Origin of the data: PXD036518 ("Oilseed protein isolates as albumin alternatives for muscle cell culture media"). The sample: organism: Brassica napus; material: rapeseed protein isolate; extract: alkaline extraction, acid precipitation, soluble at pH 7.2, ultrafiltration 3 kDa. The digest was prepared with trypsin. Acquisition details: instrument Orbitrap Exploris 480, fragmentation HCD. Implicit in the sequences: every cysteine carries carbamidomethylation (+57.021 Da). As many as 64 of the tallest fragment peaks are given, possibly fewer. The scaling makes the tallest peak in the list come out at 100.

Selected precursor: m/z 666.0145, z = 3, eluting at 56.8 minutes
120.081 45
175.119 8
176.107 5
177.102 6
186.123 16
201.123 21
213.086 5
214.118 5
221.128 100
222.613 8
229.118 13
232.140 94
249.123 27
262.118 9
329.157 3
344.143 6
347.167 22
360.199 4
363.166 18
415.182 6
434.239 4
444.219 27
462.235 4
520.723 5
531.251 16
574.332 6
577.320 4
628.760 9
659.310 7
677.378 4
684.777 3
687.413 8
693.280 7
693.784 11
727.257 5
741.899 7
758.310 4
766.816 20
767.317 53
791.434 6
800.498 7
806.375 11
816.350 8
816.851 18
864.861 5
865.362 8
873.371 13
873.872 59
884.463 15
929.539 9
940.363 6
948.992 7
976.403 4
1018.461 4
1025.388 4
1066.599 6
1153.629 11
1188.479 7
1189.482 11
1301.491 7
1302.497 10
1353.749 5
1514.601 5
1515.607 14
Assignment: VEDAVESLSHEILTIQGR (99%)
Molecular formula: C85H142N24O31 | Calculated mass: 1995.0273 Da | Precursor mass error: -2.8 ppm | Matched intensity: 28% | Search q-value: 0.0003
Peak assignments: 175.119 [y1] | 201.123 [a2] | 229.118 [b2] | 232.140 [y2] | 344.143 [b3] | 360.199 [y3] | 415.182 [b4] | 574.332 [y5] | 577.320 [y10(2+)] | 677.378 [y12(2+)] | 687.413 [y6] | 741.899 [y13(2+)] | 791.434 [y14(2+)] | 800.498 [y7] | 884.463 [y16(2+)] | 929.539 [y8] | 948.992 [y17(2+)] | 1066.599 [y9] | 1153.629 [y10] | 1353.749 [y12]